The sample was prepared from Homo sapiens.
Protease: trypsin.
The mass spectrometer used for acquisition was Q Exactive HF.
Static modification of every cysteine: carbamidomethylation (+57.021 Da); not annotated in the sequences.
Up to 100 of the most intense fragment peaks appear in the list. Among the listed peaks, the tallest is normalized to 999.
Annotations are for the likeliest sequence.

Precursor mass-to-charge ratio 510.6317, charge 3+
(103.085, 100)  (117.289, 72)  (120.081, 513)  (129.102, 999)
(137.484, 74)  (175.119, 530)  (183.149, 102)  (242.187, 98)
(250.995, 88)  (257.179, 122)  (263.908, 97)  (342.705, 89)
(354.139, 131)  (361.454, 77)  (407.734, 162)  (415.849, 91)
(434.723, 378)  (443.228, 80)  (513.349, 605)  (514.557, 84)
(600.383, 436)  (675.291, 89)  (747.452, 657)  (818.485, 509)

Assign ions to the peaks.
747.452 [y6] | 513.349 [y4] | 175.119 [y1] | 120.081 [imm. F] | 818.485 [y7] | 600.383 [y5] | 257.179 [y4^2+] | 242.187 [b2]

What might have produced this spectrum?
LKEQNVAFSPLKR
Conf.: confident

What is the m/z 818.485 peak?
The identity of the m/z 818.485 peak is y7: the last 7 residues (AFSPLKR), charge 1+.